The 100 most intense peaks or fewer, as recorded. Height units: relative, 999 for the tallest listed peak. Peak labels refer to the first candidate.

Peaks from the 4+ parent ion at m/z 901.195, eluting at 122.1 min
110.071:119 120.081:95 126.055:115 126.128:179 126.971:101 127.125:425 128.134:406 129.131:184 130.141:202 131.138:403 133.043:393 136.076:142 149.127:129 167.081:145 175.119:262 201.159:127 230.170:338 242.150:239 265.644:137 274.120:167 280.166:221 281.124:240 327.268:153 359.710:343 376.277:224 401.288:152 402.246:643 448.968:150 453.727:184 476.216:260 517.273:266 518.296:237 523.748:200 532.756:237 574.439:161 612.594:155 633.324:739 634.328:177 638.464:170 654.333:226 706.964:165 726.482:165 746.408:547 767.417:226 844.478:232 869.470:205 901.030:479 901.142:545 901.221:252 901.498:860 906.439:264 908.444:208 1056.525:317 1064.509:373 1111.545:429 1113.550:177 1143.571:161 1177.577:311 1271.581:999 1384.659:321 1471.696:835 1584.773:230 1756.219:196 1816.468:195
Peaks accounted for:
y1	175.12
y4	402.25
y5	517.27
y6	654.33
y7	767.42
y10	1111.55
y11	1271.58
y12	1384.66
y13	1471.70
y14	1584.77
y19 2+	1056.53
y20 2+	1113.55
b2	518.30
b3	633.32
b4	746.41
b5	906.44
b5 2+	453.73
b7	1064.51
b7 2+	532.76
b7-H2O 2+	523.75
a1	133.04
internal LQ	242.15
internal IC[Carbamidomethyl]	274.12
H immonium	110.07
intact tag	230.17
reporter	126.13
reporter	127.13
reporter	128.13
reporter	129.13
reporter	130.14
reporter	131.14
b3 isotope	634.33
Likeliest peptide: C[Carbamidomethyl]K[TMT6plex]DIC[Carbamidomethyl]SALQANPSLTELSLC[Carbamidomethyl]TNELHDAGVR (98%)
Formula: C146[13C]4H250N43[15N]O52S3
Explained intensity: 60%
Bonds covered: 17 of 29
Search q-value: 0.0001

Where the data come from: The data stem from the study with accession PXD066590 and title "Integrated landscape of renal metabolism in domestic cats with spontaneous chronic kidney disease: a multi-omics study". The specimen is from Felis catus. Recorded for this sample: material: kidney medulla. Enzyme: trypsin. Instrument for these spectra: Orbitrap Fusion Lumos.